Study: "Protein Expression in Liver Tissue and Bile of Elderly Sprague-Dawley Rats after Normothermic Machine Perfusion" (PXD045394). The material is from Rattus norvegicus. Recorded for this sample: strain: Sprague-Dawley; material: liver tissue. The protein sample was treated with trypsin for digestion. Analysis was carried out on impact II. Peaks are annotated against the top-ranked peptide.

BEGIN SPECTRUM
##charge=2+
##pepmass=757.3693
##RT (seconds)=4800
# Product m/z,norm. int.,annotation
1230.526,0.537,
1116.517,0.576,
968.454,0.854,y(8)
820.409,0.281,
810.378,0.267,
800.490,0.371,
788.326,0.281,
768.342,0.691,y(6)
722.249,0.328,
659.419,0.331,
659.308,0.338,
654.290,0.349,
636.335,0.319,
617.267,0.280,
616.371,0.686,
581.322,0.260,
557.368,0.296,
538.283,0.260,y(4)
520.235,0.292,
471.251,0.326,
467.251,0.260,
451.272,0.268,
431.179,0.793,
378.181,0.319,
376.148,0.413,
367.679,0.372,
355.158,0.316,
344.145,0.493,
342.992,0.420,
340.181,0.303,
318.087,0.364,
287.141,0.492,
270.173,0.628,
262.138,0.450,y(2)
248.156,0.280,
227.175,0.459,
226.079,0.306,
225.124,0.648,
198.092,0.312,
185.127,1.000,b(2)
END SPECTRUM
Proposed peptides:
  IAVDFSLDDIYDK - probable, 85%
Molecular formula: C69H104N14O24
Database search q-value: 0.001
Taxon: Rattus norvegicus
Observed mass: 1512.724 Da